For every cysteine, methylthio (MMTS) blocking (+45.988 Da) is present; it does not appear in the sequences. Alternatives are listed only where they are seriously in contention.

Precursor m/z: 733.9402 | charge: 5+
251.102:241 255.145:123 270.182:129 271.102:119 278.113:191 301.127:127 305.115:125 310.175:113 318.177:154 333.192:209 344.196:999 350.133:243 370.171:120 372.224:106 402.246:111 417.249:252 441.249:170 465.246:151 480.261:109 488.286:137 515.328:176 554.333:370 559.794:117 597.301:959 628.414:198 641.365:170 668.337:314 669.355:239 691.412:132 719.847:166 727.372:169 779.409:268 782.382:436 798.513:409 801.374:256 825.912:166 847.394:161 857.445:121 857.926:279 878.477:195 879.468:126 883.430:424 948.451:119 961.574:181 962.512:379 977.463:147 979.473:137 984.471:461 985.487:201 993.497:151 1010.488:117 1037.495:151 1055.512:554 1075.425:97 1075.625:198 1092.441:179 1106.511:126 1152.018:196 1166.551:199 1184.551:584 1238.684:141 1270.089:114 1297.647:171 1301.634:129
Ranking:
1) DAYSGGSVNLYHVTEDGWIYHGNHDVGELFWK | 0.90
Mods: none | Formula: C168H229N43O51 | Calculated monoisotopic mass: 3664.6648 Da | Share of listed intensity explained: 17% | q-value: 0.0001 | Residues whose order the peaks leave open: D1-Y3, S4-Y11, H12-V13, T14-D16, G17-W18, G22-H24, G27-L29, W31-K32
Labelled peaks: y(14)^2 857.926, y(6) 779.409, y(13)^2 801.374, b(3) 350.133, y(2) 333.192, y(19)^2 1152.018, y(7) 878.477, y(12)^2 719.847, y(8) 993.497, y(16)^2 979.473, y(11) 1301.634, y(21)^2 1270.089, y(3) 480.261

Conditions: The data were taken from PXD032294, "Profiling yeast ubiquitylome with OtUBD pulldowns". Source organism: Saccharomyces cerevisiae. Proteolytic enzyme: trypsin. Mass spectrometer: Q Exactive.